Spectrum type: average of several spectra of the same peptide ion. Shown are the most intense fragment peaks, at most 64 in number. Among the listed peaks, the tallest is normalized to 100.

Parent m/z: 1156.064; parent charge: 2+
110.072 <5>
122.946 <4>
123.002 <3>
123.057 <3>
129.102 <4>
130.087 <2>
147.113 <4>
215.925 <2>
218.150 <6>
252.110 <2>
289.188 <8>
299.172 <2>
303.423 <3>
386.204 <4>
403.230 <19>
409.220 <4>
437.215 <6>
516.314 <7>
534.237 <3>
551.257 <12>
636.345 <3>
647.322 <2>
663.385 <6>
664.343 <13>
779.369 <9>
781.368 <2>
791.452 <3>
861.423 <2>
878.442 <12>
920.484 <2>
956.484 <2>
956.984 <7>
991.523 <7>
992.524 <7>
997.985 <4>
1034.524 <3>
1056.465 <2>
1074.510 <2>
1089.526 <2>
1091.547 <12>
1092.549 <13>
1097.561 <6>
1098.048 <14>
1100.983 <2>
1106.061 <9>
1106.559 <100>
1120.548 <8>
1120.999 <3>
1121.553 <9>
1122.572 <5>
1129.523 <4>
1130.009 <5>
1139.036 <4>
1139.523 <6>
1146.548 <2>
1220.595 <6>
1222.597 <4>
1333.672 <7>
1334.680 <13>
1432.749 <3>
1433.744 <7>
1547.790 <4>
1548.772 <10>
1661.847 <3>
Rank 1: (+100.02)-LGEHNIDVLEGNEQFINAAK [very high]
Mods: succinylation on the N-terminus
Molecular formula: C100H155N27O36
Share of listed intensity explained: 27%
Bonds covered: 15 of 19
Order taken from the database: L1-E3, H4-I6
Fragment matches: 403.23 y4+ | 1092.55 b9+ iso1 | 1091.55 b9+ | 289.19 y3+ | 1333.67 y12+ | 516.31 y5+ | 1220.60 b10+ | 218.15 y2+ | 663.39 y6+ | 110.07 H immonium | 147.11 y1+ | 1547.79 y14+ | 386.20 y4-NH3+ | 129.10 y1-H2O+ | 791.45 y7+ | 1432.75 y13+ | 1034.52 y9+ | 956.48 y17++ | 920.48 y8+ | 1074.51 b9-NH3+ | 299.17 int INA | 130.09 y1-NH3+

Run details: Source organism: Escherichia coli. Fragmentation used: HCD.